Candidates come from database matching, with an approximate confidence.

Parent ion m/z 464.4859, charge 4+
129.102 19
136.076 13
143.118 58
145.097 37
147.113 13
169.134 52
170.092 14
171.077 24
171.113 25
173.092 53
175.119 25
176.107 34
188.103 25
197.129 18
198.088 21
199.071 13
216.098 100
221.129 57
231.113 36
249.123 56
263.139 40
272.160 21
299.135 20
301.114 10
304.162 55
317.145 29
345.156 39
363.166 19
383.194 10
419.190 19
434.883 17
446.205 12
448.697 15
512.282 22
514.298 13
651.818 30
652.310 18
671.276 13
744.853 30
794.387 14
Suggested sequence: AVPVADLRHPQHDDER (prob. 0.99)
Modified residues: none
Formula: C78H123N27O26
Mass error: +0.7 ppm
Cleavages seen: 10 of 15
Protein match: Cytochrome b-c1 complex subunit Rieske, mitochondrial (isp-1, O44512)
Protein positions: 190-205
Residues whose order the peaks leave open: A1-V2, A5-D6, L7-R8, P10-Q11, H12-D13
What each peak is:
129.102 19 ?
136.076 13 ?
143.118 58 a2
145.097 37 ?
147.113 13 ?
169.134 52 ?
170.092 14 ?
171.077 24 ?
171.113 25 b2
173.092 53 ?
175.119 25 y1
176.107 34 ?
188.103 25 ?
197.129 18 ?
198.088 21 ?
199.071 13 ?
216.098 100 ?
221.129 57 ?
231.113 36 ?
249.123 56 ?
263.139 40 ?
272.160 21 ?
299.135 20 ?
301.114 10 ?
304.162 55 y2
317.145 29 ?
345.156 39 y8 3+
363.166 19 ?
383.194 10 PVAD internal
419.190 19 y3
434.883 17 y10 3+
446.205 12 ?
448.697 15 y7 2+
512.282 22 ?
514.298 13 ?
651.818 30 y10 2+
652.310 18 ?
671.276 13 y5
744.853 30 y12 2+
794.387 14 y13 2+

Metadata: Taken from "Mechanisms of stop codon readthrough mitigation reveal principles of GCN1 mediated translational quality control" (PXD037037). The study covers Caenorhabditis elegans and Homo sapiens. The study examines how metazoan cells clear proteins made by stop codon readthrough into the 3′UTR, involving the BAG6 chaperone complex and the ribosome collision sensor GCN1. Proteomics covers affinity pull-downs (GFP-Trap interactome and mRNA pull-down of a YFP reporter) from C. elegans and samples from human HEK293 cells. Enzyme: trypsin. Setup: Q Exactive HF, HCD.